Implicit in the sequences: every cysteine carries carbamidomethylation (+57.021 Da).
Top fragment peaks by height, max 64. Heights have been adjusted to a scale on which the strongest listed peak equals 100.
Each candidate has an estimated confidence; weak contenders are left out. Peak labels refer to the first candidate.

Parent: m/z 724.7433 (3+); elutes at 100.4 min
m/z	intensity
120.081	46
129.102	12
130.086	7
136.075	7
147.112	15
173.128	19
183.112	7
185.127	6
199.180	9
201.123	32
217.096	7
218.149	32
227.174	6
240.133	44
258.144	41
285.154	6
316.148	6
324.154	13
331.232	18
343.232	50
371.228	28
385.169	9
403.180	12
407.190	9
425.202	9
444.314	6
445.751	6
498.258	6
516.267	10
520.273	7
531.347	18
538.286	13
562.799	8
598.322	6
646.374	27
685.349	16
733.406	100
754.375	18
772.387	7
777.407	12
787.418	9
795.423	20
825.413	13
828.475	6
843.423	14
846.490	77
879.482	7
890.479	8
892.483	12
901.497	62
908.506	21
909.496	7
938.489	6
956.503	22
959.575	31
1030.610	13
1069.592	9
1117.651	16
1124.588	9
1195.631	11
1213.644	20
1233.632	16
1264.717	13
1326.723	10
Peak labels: 147.112 y1, 218.149 y2, 331.232 y3, 444.314 y4, 531.347 y5, 646.374 y6, 733.406 y7, 846.490 y8, 959.575 y9, 1030.610 y10, 1117.651 y11, 1264.717 y12, 901.497 y17++, 201.123 b2, 258.144 b3, 371.228 b4, 795.423 b8, 908.506 b9, 1213.644 b12, 1326.723 b13, 129.102 y1-H2O, 130.086 y1-NH3, 828.475 y8-H2O, 183.112 b2-H2O, 240.133 b3-H2O, 777.407 b8-H2O, 1124.588 b11-H2O, 1195.631 b12-H2O, 173.128 a2, 343.232 a4, 185.127 internal AL, 199.180 internal LL-CO, 227.174 internal LL, 316.148 internal LSD, 324.154 internal PPE, 403.180 internal LSDS, 425.202 internal PPET, 538.286 internal PPETI, 685.349 internal PPETIF, 120.081 Imm-F
Potential peptides:
1) LSGLPPETIFSALLSDSLIAK | firm, 99%
Chemical formula: C100H166N22O31
Calculated mass: 2171.2089 Da
Precursor mass error: -0.4 ppm
Bonds covered: 16 of 20
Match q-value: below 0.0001
Order not fixed by the main ion series: L1-S2, P5-T8

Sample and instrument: The sample was prepared from Marchantia polymorpha. The sample: run type: fraction series; material: thallus with rhizoids; pooled conditions: Tak-1, Tak-2, Mpfer-1, Mpmri-1; extract: strong cation exchange fractionation; fraction: SCX fraction 8. The peptides result from digestion with trypsin. Instrument and fragmentation method: Q Exactive Plus, HCD.